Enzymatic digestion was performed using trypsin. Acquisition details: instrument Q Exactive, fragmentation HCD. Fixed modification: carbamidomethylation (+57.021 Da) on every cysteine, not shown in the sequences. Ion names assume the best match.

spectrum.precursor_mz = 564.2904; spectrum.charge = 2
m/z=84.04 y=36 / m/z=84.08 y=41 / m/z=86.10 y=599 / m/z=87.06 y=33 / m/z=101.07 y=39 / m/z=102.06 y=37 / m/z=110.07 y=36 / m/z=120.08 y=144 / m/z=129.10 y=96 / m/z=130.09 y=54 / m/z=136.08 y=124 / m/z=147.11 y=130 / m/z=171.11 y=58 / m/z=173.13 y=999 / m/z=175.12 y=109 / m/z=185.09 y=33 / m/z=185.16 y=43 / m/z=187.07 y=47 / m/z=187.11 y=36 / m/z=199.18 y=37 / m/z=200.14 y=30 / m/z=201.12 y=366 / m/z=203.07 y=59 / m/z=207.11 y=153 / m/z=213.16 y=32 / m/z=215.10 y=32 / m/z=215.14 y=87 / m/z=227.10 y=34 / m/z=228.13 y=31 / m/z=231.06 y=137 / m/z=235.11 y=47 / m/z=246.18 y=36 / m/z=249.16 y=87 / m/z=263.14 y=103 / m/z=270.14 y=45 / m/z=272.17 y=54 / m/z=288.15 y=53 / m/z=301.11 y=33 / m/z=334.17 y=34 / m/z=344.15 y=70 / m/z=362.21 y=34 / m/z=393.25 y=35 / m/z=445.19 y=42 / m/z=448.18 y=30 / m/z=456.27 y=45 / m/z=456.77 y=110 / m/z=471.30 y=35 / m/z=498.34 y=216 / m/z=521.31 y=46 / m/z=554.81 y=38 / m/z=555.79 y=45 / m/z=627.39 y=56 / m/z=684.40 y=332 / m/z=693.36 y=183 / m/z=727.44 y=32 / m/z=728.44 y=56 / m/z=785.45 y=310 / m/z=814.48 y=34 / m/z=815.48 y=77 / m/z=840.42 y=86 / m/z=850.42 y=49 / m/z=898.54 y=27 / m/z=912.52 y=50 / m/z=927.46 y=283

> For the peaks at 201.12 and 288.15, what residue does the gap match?
The two peaks differ by 87.03; this matches serine (S), residue mass 87.03.

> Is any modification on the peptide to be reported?
No modification to report.

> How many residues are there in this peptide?
Residue count: 10.

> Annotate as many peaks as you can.
immonium Q-NH3 (84.04); immonium K-NH3 (84.08); immonium L/I (86.10); immonium Q (101.07); immonium F (120.08); y1-H2O (129.10); y1-NH3 (130.09); y1 (147.11); a2 (173.13); b2 (201.12); int SF-CO (207.11); int SF (235.11); y2 (246.18); b3-H2O (270.14); b3 (288.15); int GDQ (301.11); y3 (393.25); int FGDQ (448.18); y4 (521.31); y6 (693.36); y7 (840.42); y8 (927.46)

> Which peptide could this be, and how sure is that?
SLSFGDQFVK
Match probability: 99%

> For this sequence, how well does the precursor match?
Taking 564.2902 as the calculated m/z, the error equals +0.3 ppm.

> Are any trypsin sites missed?
None.